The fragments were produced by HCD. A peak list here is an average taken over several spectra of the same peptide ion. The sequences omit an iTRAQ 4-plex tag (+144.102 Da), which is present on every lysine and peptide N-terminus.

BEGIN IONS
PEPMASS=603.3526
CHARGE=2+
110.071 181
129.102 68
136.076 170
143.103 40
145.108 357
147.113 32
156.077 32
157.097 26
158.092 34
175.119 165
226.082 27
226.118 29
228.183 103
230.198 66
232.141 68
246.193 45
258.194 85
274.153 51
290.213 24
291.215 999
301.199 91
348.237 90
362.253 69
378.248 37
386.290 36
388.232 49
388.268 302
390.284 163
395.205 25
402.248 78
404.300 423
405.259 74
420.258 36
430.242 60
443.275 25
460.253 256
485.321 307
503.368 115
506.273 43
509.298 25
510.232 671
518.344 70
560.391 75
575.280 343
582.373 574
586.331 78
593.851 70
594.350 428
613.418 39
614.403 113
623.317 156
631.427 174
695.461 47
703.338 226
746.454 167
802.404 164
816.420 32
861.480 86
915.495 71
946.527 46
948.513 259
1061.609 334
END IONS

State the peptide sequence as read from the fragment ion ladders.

Given a precursor m/z of 603.3526 and a charge of 2+, the neutral mass equals 1204.691 Da.

y ladder, read from the C-terminal end, beginning with water plus a proton (19.018):
y1 291.215: +272.197 = K(+144.10)
y2 404.300: +113.085 = L/I
y3 503.368: +99.068 = V
y4 631.427: +128.059 = Q
y5 746.454: +115.027 = D
y6 861.480: +115.026 = D
y7 948.513: +87.033 = S
Delta (MH+ - last y): 257.18 = L/I with the terminal +144.10

For the b series, read from the N-terminus and start from a proton (1.007):
b1 258.194: +257.187 = L/I with the terminal +144.10
b3 460.253: +202.059 = a mass that would fit A + M, or C + V, or D + S
b4 575.280: +115.027 = D
b5 703.338: +128.058 = Q
b6 802.404: +99.066 = V
b7 915.495: +113.091 = L/I
The whole peptide (MH+ - H2O) lies 272.19 above the last b ion, matching K(+144.10)

LSDDQVLK matches; calculated mass 1204.691 Da. Caveat: nothing in these steps tells L from I.

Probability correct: 99%
Peak labels:
ion	m/z
y1	291.215
y2	404.300
y3	503.368
y4	631.427
y5	746.454
y6	861.480
y7	948.513
b1	258.194
b3	460.253
b4	575.280
b5	703.338
b6	802.404
b7	915.495
y2-H2O	386.290
y4-H2O	613.418
y4-NH3	614.403
a1	230.198
prec-H2O++	594.350
tag ion	145.108